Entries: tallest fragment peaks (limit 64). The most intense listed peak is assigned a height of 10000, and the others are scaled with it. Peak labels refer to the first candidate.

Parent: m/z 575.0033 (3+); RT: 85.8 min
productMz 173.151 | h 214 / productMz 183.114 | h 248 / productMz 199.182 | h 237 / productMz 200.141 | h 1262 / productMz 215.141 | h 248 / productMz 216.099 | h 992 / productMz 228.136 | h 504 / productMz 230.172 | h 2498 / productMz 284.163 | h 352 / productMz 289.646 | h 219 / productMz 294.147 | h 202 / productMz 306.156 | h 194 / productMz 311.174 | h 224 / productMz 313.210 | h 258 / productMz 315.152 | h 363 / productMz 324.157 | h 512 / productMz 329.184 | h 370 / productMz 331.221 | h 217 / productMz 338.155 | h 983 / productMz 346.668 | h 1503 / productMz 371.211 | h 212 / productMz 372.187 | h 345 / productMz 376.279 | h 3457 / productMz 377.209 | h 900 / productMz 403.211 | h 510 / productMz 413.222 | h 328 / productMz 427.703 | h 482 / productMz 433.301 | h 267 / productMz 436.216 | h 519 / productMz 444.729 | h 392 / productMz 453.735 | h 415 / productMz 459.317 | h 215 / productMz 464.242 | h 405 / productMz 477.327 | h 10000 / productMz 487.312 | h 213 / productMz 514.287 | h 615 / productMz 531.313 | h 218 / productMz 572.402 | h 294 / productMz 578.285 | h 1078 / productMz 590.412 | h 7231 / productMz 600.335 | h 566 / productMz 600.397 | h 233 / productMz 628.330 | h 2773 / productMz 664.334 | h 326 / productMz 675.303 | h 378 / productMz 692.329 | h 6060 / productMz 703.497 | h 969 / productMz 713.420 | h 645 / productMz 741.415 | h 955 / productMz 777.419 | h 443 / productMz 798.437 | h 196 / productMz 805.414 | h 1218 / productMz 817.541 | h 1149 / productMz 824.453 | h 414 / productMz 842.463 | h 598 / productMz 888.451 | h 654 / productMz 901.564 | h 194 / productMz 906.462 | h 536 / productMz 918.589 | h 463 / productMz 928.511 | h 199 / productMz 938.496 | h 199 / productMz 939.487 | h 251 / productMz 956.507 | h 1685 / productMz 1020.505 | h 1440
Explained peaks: int NL-CO 200.141, int LT 215.141, int TN 216.099, int NL 228.136, tag ion 230.172, int NLT-H2O 311.174, int NLT 329.184, y1 376.279, b1 377.209, y2-H2O 459.317, b2 464.242, y2 477.327, b3-CH4SO 514.287, y3-H2O 572.402, b3 578.285, y3 590.412, b4-CH4SO 628.330, a4 664.334, b4-NH3 675.303, b4 692.329, y4 703.497, b5-CH4SO 741.415, a5 777.419, b5 805.414, y5 817.541, b6-CH4SO 842.463, b6-H2O 888.451, y6-NH3 901.564, b6 906.462, y6 918.589, b7-CH4SO 956.507, b7 1020.505
Putative peptide: [+229.1629]-M[+15.9949]SNNLTNIITK[+229.1629]
Reliability: very high, 99%
Competing matches: none
Mods: a TMT 6/10/11-plex tag on the N-terminus, oxidation on M1 and a TMT 6/10/11-plex tag on K11; Formula: C68[13C]8H133N17[15N]2O23S; Monoisotopic mass: 1721.9752 Da; Precursor mass error: +7.5 ppm; Matched intensity: 81%; Bonds covered: 10 of 10; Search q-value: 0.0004; Protein: Accessory gene regulator B (Dhaf_0915, B8FY91); Position in protein: 7-17; Species: Desulfitobacterium hafniense; Precursor neutral mass: 1721.988 Da; Stretches of unproven order: none

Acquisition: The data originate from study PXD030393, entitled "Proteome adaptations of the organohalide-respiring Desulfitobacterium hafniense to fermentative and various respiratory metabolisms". Biological source: Desulfitobacterium hafniense DCB-2. Conditions of this sample: strain: DCB-2; material: cells; extract: OFF-Gel peptide fraction; fraction: 12. Digest: trypsin. Note that the data were acquired on Orbitrap Fusion Lumos with HCD fragmentation.